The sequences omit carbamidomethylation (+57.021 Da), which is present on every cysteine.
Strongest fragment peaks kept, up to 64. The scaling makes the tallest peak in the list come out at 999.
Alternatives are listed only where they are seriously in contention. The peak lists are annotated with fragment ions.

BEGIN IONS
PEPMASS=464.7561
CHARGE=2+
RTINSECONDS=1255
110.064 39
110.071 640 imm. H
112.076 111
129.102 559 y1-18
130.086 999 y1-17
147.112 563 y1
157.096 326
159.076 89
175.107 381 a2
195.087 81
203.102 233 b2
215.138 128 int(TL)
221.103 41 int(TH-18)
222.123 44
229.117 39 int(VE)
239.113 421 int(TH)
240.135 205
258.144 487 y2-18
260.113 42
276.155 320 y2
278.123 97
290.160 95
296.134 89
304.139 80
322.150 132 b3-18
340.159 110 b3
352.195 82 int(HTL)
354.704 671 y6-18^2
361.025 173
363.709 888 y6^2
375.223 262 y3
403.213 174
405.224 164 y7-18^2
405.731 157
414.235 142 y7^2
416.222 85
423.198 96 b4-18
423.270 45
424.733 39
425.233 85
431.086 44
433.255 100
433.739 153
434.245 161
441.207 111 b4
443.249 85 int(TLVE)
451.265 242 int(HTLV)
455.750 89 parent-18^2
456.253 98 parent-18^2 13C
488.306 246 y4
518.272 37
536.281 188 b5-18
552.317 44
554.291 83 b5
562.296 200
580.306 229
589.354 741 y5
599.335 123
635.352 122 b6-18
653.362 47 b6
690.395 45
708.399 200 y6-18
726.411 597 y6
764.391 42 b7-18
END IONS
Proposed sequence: TTHTLVEK
Confidence: 0.99
Mods: none
Monoisotopic mass: 927.5025 Da
Precursor mass error: -5.3 ppm
Bond coverage: 7 of 7
Protein match: 4-hydroxyphenylpyruvate dioxygenase (HPD, P32754)
Location: 142-149
Measured neutral mass: 927.498 Da
Order taken from the database: none

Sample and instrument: The biological material was derived from Homo sapiens. Frag. method: HCD.